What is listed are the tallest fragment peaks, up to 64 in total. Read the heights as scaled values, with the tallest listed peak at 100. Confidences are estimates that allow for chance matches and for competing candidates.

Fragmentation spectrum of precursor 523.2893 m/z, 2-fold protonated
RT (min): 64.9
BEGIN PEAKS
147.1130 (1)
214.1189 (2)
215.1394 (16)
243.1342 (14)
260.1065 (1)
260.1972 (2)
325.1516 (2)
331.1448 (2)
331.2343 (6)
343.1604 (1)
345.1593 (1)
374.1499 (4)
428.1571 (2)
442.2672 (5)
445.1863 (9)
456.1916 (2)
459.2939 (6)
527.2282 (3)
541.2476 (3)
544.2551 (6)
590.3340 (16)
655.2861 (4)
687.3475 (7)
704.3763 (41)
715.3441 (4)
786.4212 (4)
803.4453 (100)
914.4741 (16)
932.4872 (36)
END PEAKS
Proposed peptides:
1. LEVNMQALK, near certain
Modifications: none; Monoisotopic mass: 1044.5638 Da; Error: +0.3 ppm; Bond coverage: 8 of 8; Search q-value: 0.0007; Protein's organism: Homo sapiens; Observed mass: 1044.564 Da
Peak assignments: 147.1130 y1 | 214.1189 internal VN | 215.1394 a2 | 243.1342 b2 | 260.1065 internal MQ | 260.1972 y2 | 325.1516 internal EVN-H2O | 331.1448 internal MQA | 331.2343 y3 | 343.1604 internal EVN | 345.1593 internal VNM | 374.1499 internal NMQ | 442.2672 y4-NH3 | 445.1863 internal NMQA | 459.2939 y4 | 590.3340 y5 | 687.3475 y6-NH3 | 704.3763 y6 | 715.3441 b6 | 786.4212 y7-NH3 | 803.4453 y7 | 914.4741 y8-H2O | 932.4872 y8

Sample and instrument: Sample species: Homo sapiens. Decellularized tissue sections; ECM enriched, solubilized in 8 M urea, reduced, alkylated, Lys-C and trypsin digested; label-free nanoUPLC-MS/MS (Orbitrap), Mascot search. Experimental condition: clinical group: ovarian cancer metastasis; extract: ECM enrichment, urea solubilization, trypsin digest. Protease for the digest: trypsin. Acquisition was done on Q Exactive.